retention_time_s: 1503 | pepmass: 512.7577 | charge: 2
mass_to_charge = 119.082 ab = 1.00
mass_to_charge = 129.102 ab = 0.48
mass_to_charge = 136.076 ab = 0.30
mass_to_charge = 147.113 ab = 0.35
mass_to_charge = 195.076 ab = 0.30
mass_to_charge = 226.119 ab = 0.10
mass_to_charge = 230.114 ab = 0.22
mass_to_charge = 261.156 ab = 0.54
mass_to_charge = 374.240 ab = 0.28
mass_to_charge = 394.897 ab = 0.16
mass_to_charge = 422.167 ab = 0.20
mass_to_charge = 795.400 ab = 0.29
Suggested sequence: TQGSNYINK - very high
Modified residues: none
Calculated mass: 1023.4985 Da
Precursor error: +2.3 ppm
Matched intensity: 63%
Bond coverage: 4 of 8
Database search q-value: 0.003
Taxon: Equus caballus
Precursor neutral mass: 1023.501 Da
Peptide ends: one end was not made by the enzyme
Order taken from the database: T1-Q2, G3-Y6
Peak identities:
147.113 → y1
261.156 → y2
374.240 → y3
795.400 → y7
230.114 → b2
129.102 → y1-H2O
422.167 → int GSNY
136.076 → imm(Y)

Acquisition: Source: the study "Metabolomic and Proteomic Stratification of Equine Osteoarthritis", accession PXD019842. Organism(s): Equus caballus. Conditions of this sample: material: synovial fluid; extract: ProteoMiner depleted. For digestion, trypsin was used. Spectrometer: Q Exactive.